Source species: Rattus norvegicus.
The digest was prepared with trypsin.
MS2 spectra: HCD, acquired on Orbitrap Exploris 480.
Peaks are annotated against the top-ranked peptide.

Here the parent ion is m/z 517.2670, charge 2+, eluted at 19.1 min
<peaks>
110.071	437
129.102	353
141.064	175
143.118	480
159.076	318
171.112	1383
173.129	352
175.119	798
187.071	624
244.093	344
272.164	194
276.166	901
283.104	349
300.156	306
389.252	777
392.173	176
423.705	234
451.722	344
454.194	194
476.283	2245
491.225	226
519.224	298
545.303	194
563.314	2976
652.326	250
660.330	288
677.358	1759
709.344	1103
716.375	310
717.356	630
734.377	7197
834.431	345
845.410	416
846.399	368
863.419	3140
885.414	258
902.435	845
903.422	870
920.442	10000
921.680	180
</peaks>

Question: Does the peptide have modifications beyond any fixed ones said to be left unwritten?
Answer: No modifications to list.

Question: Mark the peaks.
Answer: 175.119 [y1 +R] | 276.166 [y2 +T] | 389.252 [y3 +I] | 476.283 [y4 +S] | 563.314 [y5 +S] | 677.358 [y6 +N] | 734.377 [y7 +G] | 863.419 [y8 +E] | 920.442 [y9 +G] | 171.112 [b2 +LG] | 300.156 [b3 +E] | 545.303 [y5-H2O] | 660.330 [y6-NH3] | 716.375 [y7-H2O] | 717.356 [y7-NH3] | 845.410 [y8-H2O] | 846.399 [y8-NH3] | 423.705 [y8-NH3^2] | 902.435 [y9-H2O] | 903.422 [y9-NH3] | 451.722 [y9-H2O^2] | 454.194 [b5-NH3] | 143.118 [a2] | 272.164 [a3] | 159.076 [internal GE-CO] | 187.071 [internal GE] | 244.093 [internal GEG]

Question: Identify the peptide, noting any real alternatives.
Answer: LGEGNSSITR [0.99]

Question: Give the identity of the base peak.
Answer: Peak m/z 920.442 -> y9: the last 9 residues (GEGNSSITR), charge 1+.

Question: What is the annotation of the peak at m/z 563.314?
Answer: Identity of m/z 563.314: y5 - the last 5 residues (SSITR), charge 1+.

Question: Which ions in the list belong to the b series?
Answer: b2 and b3.